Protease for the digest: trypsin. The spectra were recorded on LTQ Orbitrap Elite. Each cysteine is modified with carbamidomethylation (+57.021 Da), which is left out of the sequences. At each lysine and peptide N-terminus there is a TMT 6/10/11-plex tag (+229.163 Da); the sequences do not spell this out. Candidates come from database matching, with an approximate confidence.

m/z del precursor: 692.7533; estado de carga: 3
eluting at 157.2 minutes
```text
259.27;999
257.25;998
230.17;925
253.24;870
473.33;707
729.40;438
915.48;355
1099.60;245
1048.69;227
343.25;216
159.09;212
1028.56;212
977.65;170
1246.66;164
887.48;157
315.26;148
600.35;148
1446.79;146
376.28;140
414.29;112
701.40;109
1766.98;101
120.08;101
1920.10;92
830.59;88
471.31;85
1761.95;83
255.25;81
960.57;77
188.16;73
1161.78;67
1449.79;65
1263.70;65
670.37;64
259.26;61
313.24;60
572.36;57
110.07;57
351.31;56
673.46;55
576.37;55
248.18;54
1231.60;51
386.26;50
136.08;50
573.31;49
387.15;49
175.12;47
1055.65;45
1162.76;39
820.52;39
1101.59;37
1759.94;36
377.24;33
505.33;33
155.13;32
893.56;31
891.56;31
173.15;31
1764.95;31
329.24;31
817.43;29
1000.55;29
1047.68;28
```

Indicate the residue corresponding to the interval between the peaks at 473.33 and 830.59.
With a residue mass of 357.26, lysine (K) with a TMT 6/10/11-plex tag matches the gap of 357.26.

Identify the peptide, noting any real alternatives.
LAGEEWLAFKPK - 99%

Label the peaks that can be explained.
tag ion: 230.17
y2+: 473.33
b5+: 729.40
b6+: 915.48
b8+: 1099.60
y5+: 1048.69
b1+: 343.25
immonium W: 159.09
b7+: 1028.56
y4+: 977.65
b9+: 1246.66
a6+: 887.48
a1+: 315.26
b4+: 600.35
y1+: 376.28
b2+: 414.29
a5+: 701.40
immonium F: 120.08
y3+: 830.59
b3+: 471.31
y6+: 1161.78
a4+: 572.36
int AFK: 576.37
int AGEE: 387.15

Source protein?
Prostaglandin-H2 D-isomerase / glutathione transferase (MGAL_10B038713, A0A8B6HD59), residues 34 to 45; the same sequence is also encoded elsewhere (other genes: 1).

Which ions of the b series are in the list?
b1, b2, b3, b4, b5, b6, b7, b8 and b9.

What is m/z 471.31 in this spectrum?
For m/z 471.31, the assignment is b3+: the first 3 residues (LAG), charge 1+.

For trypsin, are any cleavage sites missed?
The peptide contains none.